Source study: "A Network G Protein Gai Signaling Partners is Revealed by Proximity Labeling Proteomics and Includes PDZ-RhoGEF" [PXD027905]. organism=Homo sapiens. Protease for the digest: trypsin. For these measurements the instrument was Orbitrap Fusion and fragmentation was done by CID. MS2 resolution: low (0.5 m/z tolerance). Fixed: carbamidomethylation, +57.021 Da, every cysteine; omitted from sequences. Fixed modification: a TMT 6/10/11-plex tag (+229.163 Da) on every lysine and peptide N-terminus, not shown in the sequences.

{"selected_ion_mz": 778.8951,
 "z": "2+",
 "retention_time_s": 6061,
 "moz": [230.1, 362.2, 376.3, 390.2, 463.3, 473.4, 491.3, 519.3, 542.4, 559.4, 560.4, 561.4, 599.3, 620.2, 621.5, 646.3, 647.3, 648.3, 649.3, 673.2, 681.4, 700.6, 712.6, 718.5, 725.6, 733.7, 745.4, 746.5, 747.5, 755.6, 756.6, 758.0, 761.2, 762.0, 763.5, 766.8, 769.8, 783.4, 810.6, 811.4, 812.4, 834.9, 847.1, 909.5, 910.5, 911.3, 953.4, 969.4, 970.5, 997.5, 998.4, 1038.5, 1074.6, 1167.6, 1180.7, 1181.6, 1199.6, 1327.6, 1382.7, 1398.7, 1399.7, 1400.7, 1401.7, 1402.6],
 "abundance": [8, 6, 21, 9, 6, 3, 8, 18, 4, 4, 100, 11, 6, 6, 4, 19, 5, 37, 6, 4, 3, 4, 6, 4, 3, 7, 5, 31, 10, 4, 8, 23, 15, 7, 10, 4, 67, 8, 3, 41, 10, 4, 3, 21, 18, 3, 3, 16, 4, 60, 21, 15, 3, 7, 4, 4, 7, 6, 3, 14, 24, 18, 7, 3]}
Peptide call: CEEYWPSK, probability 99%
Matched intensity: 65% | From protein: Receptor-type tyrosine-protein phosphatase eta (PTPRJ, Q12913) | Location: 1149-1156 | Species: Homo sapiens | Neutral mass: 1555.776 Da
What each peak is: y3 560.4, precursor-18(2+) 769.8, b5 997.5, b4 811.4, b3 648.3, y4 746.5, y5 909.5, b5 M+1 998.4, y1 376.3, b2 519.3, a5 969.4, y6 1038.5, y3 M+1 561.4, b4 M+1 812.4, y4 M+1 747.5, b1 390.2, a2 491.3, a4 783.4, y7 1167.6, y2 463.3, a1 362.2, a3 620.2, b3 M+1 649.3, y3-18 542.4